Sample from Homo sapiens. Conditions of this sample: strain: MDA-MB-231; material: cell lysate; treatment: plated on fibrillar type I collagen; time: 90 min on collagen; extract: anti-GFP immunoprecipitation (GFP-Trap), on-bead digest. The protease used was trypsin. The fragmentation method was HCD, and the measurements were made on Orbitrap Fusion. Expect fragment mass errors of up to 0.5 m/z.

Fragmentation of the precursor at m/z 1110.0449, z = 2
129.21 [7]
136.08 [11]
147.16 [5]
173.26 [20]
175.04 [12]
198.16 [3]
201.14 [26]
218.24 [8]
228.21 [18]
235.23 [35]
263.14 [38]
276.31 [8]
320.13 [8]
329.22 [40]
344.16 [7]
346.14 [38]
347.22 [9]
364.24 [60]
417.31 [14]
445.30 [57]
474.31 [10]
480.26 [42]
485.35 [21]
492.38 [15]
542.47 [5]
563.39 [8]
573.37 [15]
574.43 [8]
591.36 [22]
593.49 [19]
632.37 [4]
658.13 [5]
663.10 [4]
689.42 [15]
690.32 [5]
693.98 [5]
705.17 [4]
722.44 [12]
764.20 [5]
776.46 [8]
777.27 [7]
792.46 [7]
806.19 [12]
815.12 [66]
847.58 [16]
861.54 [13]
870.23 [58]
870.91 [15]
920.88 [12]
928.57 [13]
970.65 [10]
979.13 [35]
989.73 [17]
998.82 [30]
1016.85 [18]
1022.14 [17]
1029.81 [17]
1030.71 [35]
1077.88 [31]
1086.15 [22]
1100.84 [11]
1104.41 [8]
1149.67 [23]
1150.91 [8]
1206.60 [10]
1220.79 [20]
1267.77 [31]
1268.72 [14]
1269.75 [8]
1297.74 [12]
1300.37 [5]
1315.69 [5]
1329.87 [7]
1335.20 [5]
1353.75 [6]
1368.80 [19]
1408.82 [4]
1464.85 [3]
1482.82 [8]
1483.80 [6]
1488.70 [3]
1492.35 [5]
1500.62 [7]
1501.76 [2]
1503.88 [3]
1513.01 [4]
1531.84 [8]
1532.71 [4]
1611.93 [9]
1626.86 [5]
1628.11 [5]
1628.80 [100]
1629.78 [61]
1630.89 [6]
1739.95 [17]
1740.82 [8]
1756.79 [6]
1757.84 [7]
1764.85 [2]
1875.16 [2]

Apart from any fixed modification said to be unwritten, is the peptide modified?
No reportable modification.

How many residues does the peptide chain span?
The peptide is 19 residues long.

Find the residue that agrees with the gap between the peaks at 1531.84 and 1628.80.
The residue matching the gap of 96.96 is proline (P), residue mass 97.05.

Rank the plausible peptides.
YVTVQPYTSQSKDEIGFEK (secure, 99%)

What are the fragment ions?
1628.80 y14 | 815.12 y14++ | 1629.78 y14 iso1 | 364.24 b3 | 445.30 b4-H2O | 480.26 y4 | 263.14 b2 | 346.14 b3-H2O | 979.13 y17++ | 235.23 a2 | 1267.77 y11 | 1149.67 b10-H2O | 591.36 b5 | 1368.80 y12 | 593.49 y5 | 1739.95 b15 | 573.37 b5-H2O | 1268.72 y11 iso1 | 928.57 y16++ | 722.44 y6 | 1100.84 precursor-H2O++ | 276.31 y2 | 1531.84 y13 | 1740.82 b15 iso1 | 563.39 a5 | 129.21 y1-H2O | 1757.84 y15 iso1 | 1756.79 y15 | 1626.86 b14 | 147.16 y1 | 1532.71 y13 iso1

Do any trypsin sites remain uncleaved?
1, located after K12.

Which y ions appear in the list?
y1, y2, y4, y5, y6, y11, y12, y13, y14, y15, y16 and y17.